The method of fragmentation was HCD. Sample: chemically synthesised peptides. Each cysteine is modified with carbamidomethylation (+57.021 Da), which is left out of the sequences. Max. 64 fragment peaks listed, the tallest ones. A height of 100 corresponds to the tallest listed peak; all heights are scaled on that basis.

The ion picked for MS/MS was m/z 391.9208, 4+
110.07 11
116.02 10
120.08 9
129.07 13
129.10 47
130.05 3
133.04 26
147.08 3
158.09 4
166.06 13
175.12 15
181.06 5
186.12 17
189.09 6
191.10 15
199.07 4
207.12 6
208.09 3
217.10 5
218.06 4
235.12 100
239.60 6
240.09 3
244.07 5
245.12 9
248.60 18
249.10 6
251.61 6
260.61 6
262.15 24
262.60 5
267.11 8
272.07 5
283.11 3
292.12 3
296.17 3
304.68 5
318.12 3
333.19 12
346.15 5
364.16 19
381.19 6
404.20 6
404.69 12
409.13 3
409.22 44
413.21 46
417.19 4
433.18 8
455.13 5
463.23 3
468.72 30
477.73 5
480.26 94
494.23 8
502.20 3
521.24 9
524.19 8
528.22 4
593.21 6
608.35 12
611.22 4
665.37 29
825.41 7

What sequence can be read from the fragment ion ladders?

The precursor appears at m/z 391.9208 with charge 4+; its neutral mass is 1563.654 Da.

With water plus a proton (19.018) as the starting point, the y ladder from the C-terminus reads:
y1 175.12: +156.10 = R
y2 262.15: +87.03 = S
y3 409.22: +147.07 = F
y4 480.26: +71.04 = A
y5 608.35: +128.09 = K
y6 665.37: +57.02 = G
y7 825.41: +160.04 = C(+57.02)
Last y ion to MH+: 739.25 = an unresolved gap

The b-ion series, read from the N-terminus, with a start of 1.007 (one proton):
b2 235.12: +234.11 = possibly A + Y, or F + S, or H + P
b3 364.16: +129.04 = E
b4 524.19: +160.03 = C(+57.02)
b5 611.22: +87.03 = S

From b 611.22, y 825.41 and the neutral mass: 129.04 = E

So far the sequence reads [234.11 Da]ECSECGKAFSR, with masses in place of the unread parts.

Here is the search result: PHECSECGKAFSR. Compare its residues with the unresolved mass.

234.11 Da is PH, whose residues add up to 234.112.
The whole peptide comes to 1563.656 Da, against 1563.654 measured.

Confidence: 0.99
Ion assignments: 110.07 H immonium, 120.08 F immonium, 133.04 C(cam) immonium, 158.09 y1-NH3, 175.12 y1, 186.12 int(GK), 207.12 a2, 218.06 int(CG), 235.12 b2, 245.12 y2-NH3, 249.10 int(HE-H2O), 262.15 y2, 262.60 b4^2, 267.11 int(HE), 296.17 y5-NH3^2, 304.68 y5^2, 333.19 y6^2, 346.15 b3-H2O, 364.16 b3, 404.20 y7-H2O^2, 404.69 y7-NH3^2, 409.22 y3, 413.21 y7^2, 417.19 int(CGKA), 463.23 y4-NH3, 468.72 y8-H2O^2, 477.73 y8^2, 480.26 y4, 521.24 y9^2, 524.19 b4, 593.21 b5-H2O, 608.35 y5, 611.22 b5, 665.37 y6, 825.41 y7